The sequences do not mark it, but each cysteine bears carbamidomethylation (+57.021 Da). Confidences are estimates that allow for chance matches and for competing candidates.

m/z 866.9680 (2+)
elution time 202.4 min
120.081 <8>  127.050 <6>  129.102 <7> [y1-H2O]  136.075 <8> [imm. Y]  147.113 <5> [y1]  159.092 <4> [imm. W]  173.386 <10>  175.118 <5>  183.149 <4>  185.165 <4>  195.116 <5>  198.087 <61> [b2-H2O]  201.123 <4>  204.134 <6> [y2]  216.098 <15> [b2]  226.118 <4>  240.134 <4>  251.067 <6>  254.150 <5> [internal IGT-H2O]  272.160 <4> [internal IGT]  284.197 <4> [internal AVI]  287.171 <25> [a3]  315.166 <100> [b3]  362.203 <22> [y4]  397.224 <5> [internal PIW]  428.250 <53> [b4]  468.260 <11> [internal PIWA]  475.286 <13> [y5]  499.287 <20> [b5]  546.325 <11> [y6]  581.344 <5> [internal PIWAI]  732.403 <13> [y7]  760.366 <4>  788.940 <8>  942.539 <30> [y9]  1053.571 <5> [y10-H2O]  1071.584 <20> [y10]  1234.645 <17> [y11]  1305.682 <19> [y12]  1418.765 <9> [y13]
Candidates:
- (+43.01)-TAVIAYEPIWAIGTGK, probability 90%
Modified residues: carbamylation on the N-terminus
Molecular formula: C81H125N19O23
Calculated mass: 1731.9196 Da
Order not shown by the fragments: T1-A2, P8-I9, G13-T14

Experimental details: Digested with trypsin. Instrument: Orbitrap Fusion (fragmentation by HCD).